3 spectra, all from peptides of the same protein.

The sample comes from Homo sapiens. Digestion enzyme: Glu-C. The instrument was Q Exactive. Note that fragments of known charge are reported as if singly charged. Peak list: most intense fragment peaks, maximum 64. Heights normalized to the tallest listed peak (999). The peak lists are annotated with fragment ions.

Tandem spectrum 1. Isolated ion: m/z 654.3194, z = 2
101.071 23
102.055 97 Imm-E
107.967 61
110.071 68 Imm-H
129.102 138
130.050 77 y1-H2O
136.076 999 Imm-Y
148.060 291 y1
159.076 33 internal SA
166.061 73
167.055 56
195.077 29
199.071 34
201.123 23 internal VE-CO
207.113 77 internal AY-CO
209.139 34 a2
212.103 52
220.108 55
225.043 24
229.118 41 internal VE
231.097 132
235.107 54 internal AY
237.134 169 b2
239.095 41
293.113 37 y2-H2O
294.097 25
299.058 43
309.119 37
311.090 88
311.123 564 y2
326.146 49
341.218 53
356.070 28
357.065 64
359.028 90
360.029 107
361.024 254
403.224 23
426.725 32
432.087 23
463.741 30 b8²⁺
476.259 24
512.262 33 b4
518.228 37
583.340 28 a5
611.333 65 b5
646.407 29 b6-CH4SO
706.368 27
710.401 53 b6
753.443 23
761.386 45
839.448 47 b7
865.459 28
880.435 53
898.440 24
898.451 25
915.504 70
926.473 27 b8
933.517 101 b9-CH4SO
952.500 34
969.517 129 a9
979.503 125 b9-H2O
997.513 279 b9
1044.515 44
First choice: VHKM(ox)VVESAYE, confident

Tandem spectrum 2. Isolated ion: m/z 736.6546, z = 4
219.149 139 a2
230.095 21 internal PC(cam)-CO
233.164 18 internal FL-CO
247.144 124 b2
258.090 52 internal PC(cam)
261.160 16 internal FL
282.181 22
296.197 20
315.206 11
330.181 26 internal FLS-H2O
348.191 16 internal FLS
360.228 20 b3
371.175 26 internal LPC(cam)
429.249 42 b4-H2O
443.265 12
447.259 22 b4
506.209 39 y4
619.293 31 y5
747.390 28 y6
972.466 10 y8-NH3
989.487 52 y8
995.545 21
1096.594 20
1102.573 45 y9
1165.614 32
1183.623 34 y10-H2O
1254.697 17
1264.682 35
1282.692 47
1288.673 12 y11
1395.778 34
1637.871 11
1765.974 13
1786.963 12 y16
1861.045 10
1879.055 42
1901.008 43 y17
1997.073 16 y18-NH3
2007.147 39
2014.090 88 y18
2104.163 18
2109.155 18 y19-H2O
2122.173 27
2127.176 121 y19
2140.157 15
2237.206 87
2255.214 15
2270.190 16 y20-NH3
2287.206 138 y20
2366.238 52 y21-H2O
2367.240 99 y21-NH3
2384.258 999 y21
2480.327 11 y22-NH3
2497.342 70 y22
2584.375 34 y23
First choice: VFLSLPC(cam)ILNARGLTSVINQKLKDDE, confident

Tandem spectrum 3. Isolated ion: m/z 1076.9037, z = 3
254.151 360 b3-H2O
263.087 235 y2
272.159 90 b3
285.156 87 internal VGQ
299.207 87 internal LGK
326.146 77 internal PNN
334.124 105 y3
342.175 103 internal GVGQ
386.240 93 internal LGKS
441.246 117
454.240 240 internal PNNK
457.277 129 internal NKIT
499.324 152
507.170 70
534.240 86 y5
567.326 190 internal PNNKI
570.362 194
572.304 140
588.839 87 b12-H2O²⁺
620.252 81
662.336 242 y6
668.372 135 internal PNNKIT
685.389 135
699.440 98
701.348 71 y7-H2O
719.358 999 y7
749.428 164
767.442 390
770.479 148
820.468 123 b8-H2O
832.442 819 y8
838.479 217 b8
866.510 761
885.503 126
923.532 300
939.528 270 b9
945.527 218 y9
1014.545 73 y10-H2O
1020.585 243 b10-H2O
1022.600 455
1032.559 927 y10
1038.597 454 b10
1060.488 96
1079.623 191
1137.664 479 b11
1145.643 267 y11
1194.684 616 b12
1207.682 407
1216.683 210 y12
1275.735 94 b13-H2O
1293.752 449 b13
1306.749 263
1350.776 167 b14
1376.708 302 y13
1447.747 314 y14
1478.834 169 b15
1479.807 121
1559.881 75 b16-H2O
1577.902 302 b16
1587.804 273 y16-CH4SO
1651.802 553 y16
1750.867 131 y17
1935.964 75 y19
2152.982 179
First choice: ATVPNNKITVVGVGQVGM(ox)AC(cam)AISILGKSLADE, confident

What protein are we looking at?
L-lactate dehydrogenase B chain (LDHB, P07195).

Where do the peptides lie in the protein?
ATVPNNKITVVGVGQVGMACAISILGKSLADE (17-48), VHKMVVESAYE (231-241), VFLSLPCILNARGLTSVINQKLKDDE (288-313).

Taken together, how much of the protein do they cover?
69 of 334 residues (21%).